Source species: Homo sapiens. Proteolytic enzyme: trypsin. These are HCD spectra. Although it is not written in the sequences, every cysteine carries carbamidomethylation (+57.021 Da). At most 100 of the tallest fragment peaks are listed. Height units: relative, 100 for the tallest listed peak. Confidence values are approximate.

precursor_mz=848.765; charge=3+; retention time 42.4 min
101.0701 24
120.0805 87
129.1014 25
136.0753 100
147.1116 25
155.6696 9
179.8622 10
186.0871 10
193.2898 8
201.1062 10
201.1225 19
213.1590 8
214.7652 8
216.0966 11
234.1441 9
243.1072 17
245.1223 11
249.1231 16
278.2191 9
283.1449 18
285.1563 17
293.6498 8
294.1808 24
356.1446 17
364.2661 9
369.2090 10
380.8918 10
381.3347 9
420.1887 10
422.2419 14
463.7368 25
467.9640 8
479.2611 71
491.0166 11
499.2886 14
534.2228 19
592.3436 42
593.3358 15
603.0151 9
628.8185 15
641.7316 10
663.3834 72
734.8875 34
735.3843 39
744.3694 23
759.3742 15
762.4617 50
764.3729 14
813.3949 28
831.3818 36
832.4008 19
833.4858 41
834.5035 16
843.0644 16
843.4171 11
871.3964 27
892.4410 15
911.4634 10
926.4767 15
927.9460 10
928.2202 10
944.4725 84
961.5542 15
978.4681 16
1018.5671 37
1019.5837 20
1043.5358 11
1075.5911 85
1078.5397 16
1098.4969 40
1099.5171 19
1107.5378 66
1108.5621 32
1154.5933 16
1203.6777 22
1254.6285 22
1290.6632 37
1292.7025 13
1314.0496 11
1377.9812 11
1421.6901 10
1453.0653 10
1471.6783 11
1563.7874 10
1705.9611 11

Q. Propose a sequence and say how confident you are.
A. KEM[+15.9949]EPISIYFSQGGQAVAIGQFK
Assignment confidence: 99%

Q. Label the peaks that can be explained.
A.
y1: 147.1116
y2: 294.1808
y3: 422.2419
y4: 479.2611
y5: 592.3436
y6: 663.3834
y7: 762.4617
y8: 833.4858
y9: 961.5542
y10: 1018.5671
y11: 1075.5911
y13: 1290.6632
b4: 534.2228
b6: 744.3694
b7: 831.3818
b8: 944.4725
b9: 1107.5378
y1-H2O: 129.1014
y17-NH3++: 892.4410
b8-H2O: 926.4767
b8-H2O++: 463.7368
b9-CH4SO: 1043.5358
internal QG: 186.0871
internal IS: 201.1225
internal SQ: 216.0966
internal QGG: 243.1072
internal FSQG: 420.1887
immonium Q: 101.0701
immonium F: 120.0805
immonium Y: 136.0753